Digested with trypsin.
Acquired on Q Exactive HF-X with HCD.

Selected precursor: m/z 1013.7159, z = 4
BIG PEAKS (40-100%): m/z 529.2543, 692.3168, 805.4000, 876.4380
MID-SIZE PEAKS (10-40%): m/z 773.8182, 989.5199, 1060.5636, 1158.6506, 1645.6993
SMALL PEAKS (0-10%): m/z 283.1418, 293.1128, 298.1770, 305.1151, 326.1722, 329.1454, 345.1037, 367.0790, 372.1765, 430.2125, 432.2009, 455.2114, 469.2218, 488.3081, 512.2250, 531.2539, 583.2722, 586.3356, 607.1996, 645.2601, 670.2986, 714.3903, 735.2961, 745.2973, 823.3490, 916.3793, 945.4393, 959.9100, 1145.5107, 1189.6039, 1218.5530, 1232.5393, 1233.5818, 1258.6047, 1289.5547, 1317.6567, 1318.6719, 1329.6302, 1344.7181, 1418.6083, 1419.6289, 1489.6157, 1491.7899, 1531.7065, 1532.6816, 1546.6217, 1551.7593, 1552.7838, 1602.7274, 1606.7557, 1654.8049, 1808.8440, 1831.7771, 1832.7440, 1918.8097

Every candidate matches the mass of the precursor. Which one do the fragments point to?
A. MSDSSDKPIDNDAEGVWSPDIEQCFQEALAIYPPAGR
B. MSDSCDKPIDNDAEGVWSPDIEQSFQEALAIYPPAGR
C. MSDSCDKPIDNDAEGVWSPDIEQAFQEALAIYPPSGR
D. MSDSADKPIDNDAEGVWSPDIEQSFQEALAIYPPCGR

Answer: D (MSDSADKPIDNDAEGVWSPDIEQSFQEALAIYPPCGR). Ion matches (b and y): 1 for A, 0 for B, 0 for C and 25 for D.

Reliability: 0.99
Peaks accounted for: 326.1722 is internal PID; 329.1454 is internal QEA; 345.1037 is internal DND; 430.2125 is y8-17^2; 432.2009 is y4; 455.2114 is internal PDIE; 512.2250 is y5-17; 529.2543 is y5; 583.2722 is internal PDIEQ; 607.1996 is b6; 645.2601 is b12^2; 670.2986 is internal PDIEQS; 692.3168 is y6; 735.2961 is b7; 745.2973 is b14^2; 773.8182 is b15^2; 805.4000 is y7; 823.3490 is b16^2; 876.4380 is y8; 916.3793 is b17^2; 945.4393 is b9; 959.9100 is b18^2; 989.5199 is y9; 1060.5636 is y10; 1189.6039 is y11; 1317.6567 is y12; 1489.6157 is b14; 1546.6217 is b15; 1551.7593 is y14; 1645.6993 is b16; 1808.8440 is y16; 1831.7771 is b17; 1918.8097 is b18
Another precursor seems to contribute: EIEYFWSNIEQVVEIK, 2+, precursor 1013.51. Ions: 372.1765 is b3; 488.3081 is y4; 1344.7181 is y11; 1491.7899 is y12